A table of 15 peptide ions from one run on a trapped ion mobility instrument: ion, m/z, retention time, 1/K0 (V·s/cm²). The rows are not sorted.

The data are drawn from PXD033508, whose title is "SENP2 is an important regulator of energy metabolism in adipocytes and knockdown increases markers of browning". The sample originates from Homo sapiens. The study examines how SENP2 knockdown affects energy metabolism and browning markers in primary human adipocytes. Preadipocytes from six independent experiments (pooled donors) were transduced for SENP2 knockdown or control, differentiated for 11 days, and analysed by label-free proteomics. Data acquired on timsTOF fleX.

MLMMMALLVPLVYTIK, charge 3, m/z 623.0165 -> 1/K0 0.910, RT 81.6 min
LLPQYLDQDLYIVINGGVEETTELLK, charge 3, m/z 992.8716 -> 1/K0 1.170, RT 80.9 min
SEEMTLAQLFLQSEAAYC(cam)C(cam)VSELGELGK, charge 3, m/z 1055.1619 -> 1/K0 1.049, RT 80.4 min
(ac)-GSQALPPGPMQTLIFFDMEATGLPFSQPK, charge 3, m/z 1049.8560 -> 1/K0 1.129, RT 81.4 min
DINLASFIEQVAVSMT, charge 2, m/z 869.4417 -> 1/K0 1.055, RT 83.0 min
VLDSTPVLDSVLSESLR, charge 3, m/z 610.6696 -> 1/K0 0.865, RT 70.3 min
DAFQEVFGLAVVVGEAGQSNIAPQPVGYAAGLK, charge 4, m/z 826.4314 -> 1/K0 1.005, RT 80.5 min
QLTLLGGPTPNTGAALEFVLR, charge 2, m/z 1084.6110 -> 1/K0 1.197, RT 78.6 min
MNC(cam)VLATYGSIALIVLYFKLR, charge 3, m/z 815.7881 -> 1/K0 1.063, RT 80.9 min
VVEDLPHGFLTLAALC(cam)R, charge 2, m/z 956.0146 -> 1/K0 1.162, RT 64.0 min
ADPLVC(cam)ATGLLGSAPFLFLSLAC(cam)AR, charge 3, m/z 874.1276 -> 1/K0 1.079, RT 81.3 min
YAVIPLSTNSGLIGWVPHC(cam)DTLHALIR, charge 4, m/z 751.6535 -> 1/K0 0.961, RT 70.4 min
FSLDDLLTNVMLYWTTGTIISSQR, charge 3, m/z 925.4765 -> 1/K0 0.978, RT 82.4 min
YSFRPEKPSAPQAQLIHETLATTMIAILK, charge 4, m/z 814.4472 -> 1/K0 0.895, RT 75.2 min
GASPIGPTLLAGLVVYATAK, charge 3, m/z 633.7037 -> 1/K0 0.902, RT 80.2 min